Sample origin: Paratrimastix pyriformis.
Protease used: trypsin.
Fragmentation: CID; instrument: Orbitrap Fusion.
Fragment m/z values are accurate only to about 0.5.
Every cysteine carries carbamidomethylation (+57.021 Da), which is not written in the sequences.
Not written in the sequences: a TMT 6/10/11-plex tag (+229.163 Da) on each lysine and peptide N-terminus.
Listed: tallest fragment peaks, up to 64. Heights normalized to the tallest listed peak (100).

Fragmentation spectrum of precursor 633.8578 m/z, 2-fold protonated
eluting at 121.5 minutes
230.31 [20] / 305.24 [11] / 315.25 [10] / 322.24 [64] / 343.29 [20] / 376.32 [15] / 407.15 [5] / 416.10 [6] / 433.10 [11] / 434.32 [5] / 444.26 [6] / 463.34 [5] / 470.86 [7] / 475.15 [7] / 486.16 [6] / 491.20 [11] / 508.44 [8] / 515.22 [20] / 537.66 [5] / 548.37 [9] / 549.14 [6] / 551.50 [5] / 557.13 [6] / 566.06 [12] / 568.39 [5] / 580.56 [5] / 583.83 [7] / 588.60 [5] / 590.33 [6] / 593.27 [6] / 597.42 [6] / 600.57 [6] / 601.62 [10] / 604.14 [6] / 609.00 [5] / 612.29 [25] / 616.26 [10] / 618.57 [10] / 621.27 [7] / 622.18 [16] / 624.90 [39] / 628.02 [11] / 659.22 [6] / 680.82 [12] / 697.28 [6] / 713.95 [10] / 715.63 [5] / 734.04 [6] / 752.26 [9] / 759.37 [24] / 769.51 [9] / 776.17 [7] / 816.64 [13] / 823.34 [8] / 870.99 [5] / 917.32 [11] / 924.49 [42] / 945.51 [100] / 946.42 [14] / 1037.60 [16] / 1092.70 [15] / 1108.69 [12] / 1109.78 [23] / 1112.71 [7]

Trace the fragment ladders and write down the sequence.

In neutral form, the 2+ precursor at m/z 633.8578 has a mass of 1265.701 Da.

y-ion ladder, read starting at the C-terminus, from H2O plus a proton (19.018):
y2 322.24: +303.22 = a gap consistent with F + R, or M(+15.99) + R
y? 508.44: +186.20 = a gap consistent with W, or A + D, or E + G, or S + V
y? 752.26: +243.82 = a gap consistent with D + E, or F + P, or L/I + M, or M(+15.99) + P
y? 823.34: +71.08 = A
y? 924.49: +101.15 = T
Remainder from the last y ion to MH+: 342.22 = L/I with the terminal +229.16

b-ion ladder, read starting at the N-terminus, from a single proton (1.007):
b1 343.29: +342.28 = L/I with the terminal +229.16
b2 444.26: +100.97 = T
b3 515.22: +70.96 = A
b5 759.37: +244.15 = a gap consistent with D + E, or F + P, or L/I + M, or M(+15.99) + P
b6 816.64: +57.27 = G
b7 945.51: +128.87 = E
b8 1092.70: +147.19 = F
Interval from the last b ion to the full peptide (MH+ less H2O): 156.00 = R

Together the steps give LTA[gap 244.15]GEFR, with each open stretch written as its mass. Any L could be I.

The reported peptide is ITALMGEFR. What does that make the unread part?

244.15: LM, 244.125 by calculation
The whole peptide comes to 1265.700 Da, against 1265.701 measured.

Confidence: confident
Assigned peaks: 945.51 [b7]; 322.24 [y2]; 924.49 [y8]; 624.90 [precursor-H2O++]; 759.37 [b5]; 343.29 [b1]; 515.22 [b3]; 1092.70 [b8]; 946.42 [b7 iso1]; 816.64 [b6]; 491.20 [y4-NH3]; 305.24 [y2-NH3]; 315.25 [a1]; 752.26 [y6]; 823.34 [y7]; 508.44 [y4]; 621.27 [y5-H2O]; 444.26 [b2]